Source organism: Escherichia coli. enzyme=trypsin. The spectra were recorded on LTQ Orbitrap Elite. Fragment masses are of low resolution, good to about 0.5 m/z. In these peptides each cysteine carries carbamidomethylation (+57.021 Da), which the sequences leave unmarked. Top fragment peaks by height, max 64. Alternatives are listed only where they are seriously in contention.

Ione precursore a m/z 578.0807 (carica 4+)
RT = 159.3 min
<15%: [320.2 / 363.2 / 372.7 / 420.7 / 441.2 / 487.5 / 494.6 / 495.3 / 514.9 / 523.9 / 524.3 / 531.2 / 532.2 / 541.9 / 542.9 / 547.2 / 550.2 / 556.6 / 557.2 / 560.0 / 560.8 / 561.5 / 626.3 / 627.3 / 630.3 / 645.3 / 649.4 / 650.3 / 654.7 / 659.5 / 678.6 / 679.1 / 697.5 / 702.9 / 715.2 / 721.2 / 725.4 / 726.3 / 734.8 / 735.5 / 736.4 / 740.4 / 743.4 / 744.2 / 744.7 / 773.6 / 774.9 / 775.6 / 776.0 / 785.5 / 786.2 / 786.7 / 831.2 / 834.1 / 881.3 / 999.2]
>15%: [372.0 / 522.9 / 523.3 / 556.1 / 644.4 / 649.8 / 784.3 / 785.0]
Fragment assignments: 363.2 -> b_4; 372.0 -> y_3; 523.3 -> y_14^3; 531.2 -> b_6; 556.1 -> y_15^3; 626.3 -> b_7-H2O; 627.3 -> b_7-H2O isotope; 644.4 -> b_7; 645.3 -> b_7 isotope; 649.8 -> y_18^3; 679.1 -> y_19^3; 725.4 -> b_8-H2O; 735.5 -> y_13^2; 743.4 -> b_8; 784.3 -> y_14^2
Ranked matches:
  FGASPAIVPSAVIHQLSVYKPK [0.99]
Mods: none
Theoretical neutral mass: 2308.2943 Da
Precursor mass error: -0.3 ppm
Share of listed intensity explained: 47%
Bonds covered: 7 of 21
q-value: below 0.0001
From protein: Transcription antitermination protein RfaH (rfaH, P0AFW1)
Species: Escherichia coli